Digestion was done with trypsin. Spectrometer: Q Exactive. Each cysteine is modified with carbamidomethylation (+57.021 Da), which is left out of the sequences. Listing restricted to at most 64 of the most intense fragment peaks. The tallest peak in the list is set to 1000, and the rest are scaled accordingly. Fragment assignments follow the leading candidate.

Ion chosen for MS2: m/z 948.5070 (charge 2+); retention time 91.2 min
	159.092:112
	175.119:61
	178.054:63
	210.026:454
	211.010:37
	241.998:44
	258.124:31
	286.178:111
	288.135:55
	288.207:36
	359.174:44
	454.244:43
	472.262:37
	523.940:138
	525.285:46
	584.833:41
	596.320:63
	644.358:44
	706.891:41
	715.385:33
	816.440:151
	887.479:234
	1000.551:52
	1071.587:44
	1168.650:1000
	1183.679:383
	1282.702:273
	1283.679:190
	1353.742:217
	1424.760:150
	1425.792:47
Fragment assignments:
  159.092 Imm-W
  175.119 y1
  258.124 internal WA
  286.178 b3
  288.135 internal TW
  359.174 internal TWA
  454.244 b4-H2O
  472.262 b4
  525.285 b5-H2O
  584.833 y11++
  596.320 b6-H2O
  644.358 y5
  715.385 y6
  816.440 y7
  887.479 y8
  1000.551 y9
  1071.587 y10
  1168.650 y11
  1282.702 y12
  1353.742 y13
  1424.760 y14
Match: ALTWAANPALATAQQNVR - very strong
Mods: none; Formula: C83H134N26O25; Monoisotopic mass: 1895.0013 Da; Precursor mass error: -1.0 ppm; Share of listed intensity explained: 66%; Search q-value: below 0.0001; Neutral mass: 1894.999 Da; Residues the ladder does not order: A1-T3, Q14-V17